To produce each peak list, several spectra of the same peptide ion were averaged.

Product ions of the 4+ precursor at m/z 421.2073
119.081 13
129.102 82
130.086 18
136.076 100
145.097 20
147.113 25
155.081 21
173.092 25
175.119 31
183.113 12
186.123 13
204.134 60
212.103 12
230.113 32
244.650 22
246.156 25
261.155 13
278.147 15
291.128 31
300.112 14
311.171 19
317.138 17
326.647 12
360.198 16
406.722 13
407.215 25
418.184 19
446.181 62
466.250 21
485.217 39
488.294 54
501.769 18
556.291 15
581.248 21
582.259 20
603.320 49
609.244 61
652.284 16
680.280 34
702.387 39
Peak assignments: 147.113 -> y1 +K; 488.294 -> y4 +GQR; 244.650 -> y4++; 603.320 -> y5 +D; 702.387 -> y6 +V; 466.250 -> y8++ +TQ; 311.171 -> y8+++; 501.769 -> y9++ +A; 317.138 -> b2 +C(+57.02)R; 446.181 -> b3 +E; 609.244 -> b4 +Y; 680.280 -> b5 +A; 129.102 -> y1-H2O; 130.086 -> y1-NH3; 406.722 -> y7-H2O++; 407.215 -> y7-NH3++; 300.112 -> b2-NH3; 418.184 -> a3; 581.248 -> a4; 652.284 -> a5; 145.097 -> int. AT-CO; 155.081 -> int. AT-H2O; 173.092 -> int. AT; 212.103 -> int. TQ-H2O; 230.113 -> int. TQ; 136.076 -> Y immonium
Best hit: C(+57.02)REYAATQVDGQRK
Certainty: 99%
Close rivals: none close
Elemental formula: C68H112N24O24S | Calculated mass: 1680.8002 Da | Backbone bonds with an ion: 9 of 13 | Protein: Isoleucine--tRNA ligase (ileS, P00956) | Location: 126-139

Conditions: Source species: Escherichia coli. Ions fragmented via HCD.